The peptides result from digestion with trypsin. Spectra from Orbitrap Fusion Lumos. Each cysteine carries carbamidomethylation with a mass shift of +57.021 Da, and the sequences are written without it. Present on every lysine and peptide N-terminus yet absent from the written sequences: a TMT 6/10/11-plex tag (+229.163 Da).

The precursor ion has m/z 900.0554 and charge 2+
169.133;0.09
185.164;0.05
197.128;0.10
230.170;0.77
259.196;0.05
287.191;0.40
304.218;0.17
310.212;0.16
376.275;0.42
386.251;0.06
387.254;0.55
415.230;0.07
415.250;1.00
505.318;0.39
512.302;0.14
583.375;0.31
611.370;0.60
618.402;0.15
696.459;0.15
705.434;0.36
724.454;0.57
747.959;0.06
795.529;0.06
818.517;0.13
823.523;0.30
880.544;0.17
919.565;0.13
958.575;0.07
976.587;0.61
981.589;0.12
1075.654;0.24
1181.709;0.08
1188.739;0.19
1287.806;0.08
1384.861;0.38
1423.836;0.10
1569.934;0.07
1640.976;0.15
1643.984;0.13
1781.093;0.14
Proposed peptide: GQPVLVGTISIEK
Conf.: 0.99
Elemental formula: C76[13C]8H145N17[15N]2O23
Precursor mass error: -0.4 ppm
Share of listed intensity explained: 91%
Termini: one end was not made by the enzyme
Fragment annotation: 169.13 is int. PV-CO, 197.13 is int. PV, 230.17 is whole tag, 259.20 is a1, 287.19 is b1, 310.21 is int. PVL, 376.28 is y1, 387.25 is a2, 415.25 is b2, 505.32 is y2, 512.30 is b3, 583.38 is a4, 611.37 is b4, 618.40 is y3, 696.46 is a5, 705.43 is y4, 724.45 is b5, 747.96 is y12-H2O 2+, 795.53 is a6, 818.52 is y5, 823.52 is b6, 880.54 is b7, 919.57 is y6, 958.58 is y7-H2O, 976.59 is y7, 981.59 is b8, 1075.65 is y8, 1181.71 is b10, 1188.74 is y9, 1287.81 is y10, 1384.86 is y11, 1423.84 is b12